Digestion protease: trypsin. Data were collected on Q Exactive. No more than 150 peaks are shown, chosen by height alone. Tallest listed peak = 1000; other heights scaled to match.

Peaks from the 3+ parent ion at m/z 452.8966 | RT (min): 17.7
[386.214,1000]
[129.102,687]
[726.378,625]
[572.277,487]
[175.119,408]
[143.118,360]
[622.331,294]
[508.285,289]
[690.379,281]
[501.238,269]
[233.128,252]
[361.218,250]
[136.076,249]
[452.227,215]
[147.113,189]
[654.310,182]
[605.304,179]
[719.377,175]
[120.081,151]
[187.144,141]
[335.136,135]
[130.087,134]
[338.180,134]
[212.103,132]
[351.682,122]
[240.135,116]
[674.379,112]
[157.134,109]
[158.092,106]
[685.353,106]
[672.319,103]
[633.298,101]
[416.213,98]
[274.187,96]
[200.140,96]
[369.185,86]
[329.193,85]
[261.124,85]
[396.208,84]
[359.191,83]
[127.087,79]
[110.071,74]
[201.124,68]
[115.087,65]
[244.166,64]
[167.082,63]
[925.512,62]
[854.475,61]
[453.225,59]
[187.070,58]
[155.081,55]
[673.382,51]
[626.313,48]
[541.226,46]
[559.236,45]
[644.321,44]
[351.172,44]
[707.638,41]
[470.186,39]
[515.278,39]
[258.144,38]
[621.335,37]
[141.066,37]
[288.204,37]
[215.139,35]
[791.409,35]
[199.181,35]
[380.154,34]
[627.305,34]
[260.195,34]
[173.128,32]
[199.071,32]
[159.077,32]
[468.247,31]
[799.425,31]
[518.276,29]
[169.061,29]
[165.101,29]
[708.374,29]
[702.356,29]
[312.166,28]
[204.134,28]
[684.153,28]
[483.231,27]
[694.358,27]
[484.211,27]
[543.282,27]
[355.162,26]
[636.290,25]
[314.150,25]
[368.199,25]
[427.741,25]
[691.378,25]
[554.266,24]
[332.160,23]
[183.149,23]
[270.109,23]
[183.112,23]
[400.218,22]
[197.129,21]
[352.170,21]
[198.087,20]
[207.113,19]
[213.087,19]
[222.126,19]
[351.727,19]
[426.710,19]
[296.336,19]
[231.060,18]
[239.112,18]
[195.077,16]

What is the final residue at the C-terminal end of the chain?
The residue is arginine (R).

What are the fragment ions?
m/z 175.12: y(1) +R
m/z 329.19: y(3) +PG
m/z 165.10: y(3) 2+
m/z 386.21: y(4) +G
m/z 501.24: y(5) +D
m/z 572.28: y(6) +A
m/z 258.14: b(2) +EK
m/z 559.24: b(5) +DDA
m/z 672.32: b(6) +L
m/z 158.09: y(1)-NH3
m/z 312.17: y(3)-NH3
m/z 369.19: y(4)-NH3
m/z 483.23: y(5)-H2O
m/z 484.21: y(5)-NH3
m/z 554.27: y(6)-H2O
m/z 240.14: b(2)-H2O
m/z 355.16: b(3)-H2O
m/z 470.19: b(4)-H2O
m/z 541.23: b(5)-H2O
m/z 654.31: b(6)-H2O
m/z 644.32: a(6)
m/z 212.10: internal GPG
m/z 270.11: internal DGP

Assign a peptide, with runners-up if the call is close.
  EKDDALIADGPGR [99%]
Apparently also in the isolation window: GIPYAKPNVGPDK (3+), giving y(1) 147.11, y(3) 359.19, y(4) 416.21, y(5) 515.28, y(7) 726.38, y(8) 854.48, y(9) 925.51